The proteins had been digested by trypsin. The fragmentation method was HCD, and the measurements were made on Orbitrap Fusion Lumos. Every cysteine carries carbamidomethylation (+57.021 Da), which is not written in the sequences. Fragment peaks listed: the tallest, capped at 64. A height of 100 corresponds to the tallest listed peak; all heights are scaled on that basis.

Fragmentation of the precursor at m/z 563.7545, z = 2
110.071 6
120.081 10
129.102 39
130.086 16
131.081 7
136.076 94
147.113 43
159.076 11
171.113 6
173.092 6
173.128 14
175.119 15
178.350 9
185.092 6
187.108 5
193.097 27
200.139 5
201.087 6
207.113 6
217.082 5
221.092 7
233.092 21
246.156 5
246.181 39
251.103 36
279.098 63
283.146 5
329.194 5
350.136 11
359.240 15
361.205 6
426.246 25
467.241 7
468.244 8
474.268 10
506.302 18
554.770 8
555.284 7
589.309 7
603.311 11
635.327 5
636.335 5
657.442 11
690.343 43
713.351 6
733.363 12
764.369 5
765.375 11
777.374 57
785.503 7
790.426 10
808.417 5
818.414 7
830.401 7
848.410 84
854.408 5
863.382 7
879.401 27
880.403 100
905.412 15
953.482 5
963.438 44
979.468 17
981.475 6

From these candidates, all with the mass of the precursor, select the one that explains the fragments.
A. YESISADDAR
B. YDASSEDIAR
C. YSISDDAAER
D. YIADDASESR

B (YDASSEDIAR). Matched b and y ions per candidate: 3 for A, 11 for B, 3 for C and 2 for D.

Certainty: near certain
Ions assigned:
* 175.119 = y1
* 246.156 = y2
* 359.240 = y3
* 474.268 = y4
* 603.311 = y5
* 690.343 = y6
* 777.374 = y7
* 848.410 = y8
* 963.438 = y9
* 279.098 = b2
* 350.136 = b3
* 830.401 = y8-H2O
* 251.103 = a2
* 131.081 = internal-AS-CO
* 159.076 = internal-AS
* 217.082 = internal-SE
* 136.076 = imm. Y